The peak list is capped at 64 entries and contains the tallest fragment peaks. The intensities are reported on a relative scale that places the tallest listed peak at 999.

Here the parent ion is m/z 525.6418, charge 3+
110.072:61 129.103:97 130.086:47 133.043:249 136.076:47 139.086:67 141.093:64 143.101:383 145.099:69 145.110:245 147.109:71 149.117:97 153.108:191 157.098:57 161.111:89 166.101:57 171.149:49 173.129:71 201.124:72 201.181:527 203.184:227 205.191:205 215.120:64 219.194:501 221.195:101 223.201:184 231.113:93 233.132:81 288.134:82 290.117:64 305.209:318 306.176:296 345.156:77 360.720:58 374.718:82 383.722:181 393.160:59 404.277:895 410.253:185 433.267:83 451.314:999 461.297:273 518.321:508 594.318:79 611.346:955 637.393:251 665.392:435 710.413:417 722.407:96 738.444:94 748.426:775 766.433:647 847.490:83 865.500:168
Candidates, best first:
  [iTRAQ8plex]-VGGFTVVC[Carbamidomethyl]K[iTRAQ8plex] (confidence 0.99)
Modified residues: an iTRAQ 8-plex tag on the N-terminus, carbamidomethylation on C8 and an iTRAQ 8-plex tag on K9
Calculated monoisotopic mass: 1573.9112 Da
Precursor mass error: -4.8 ppm
Matched intensity: 62%
Bonds covered: 8 of 8
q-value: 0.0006
Source protein: Aspartate aminotransferase (GOT2, A0A7R5U4W7)
Precursor neutral mass: 1573.904 Da
Fragment matches: 133.043 = imm(C(cam)); 173.129 = internal-TV-CO; 201.124 = internal-TV; 305.209 = intact tag; 306.176 = y2++; 404.277 = b1+; 451.314 = y1+; 461.297 = b2+; 518.321 = b3+; 594.318 = y2-NH3+; 611.346 = y2+; 637.393 = a4+; 665.392 = b4+; 710.413 = y3+; 738.444 = a5+; 748.426 = b5-H2O+; 766.433 = b5+; 847.490 = b6-H2O+; 865.500 = b6+

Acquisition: Protein cleavage by trypsin. The measurements were made on Q Exactive.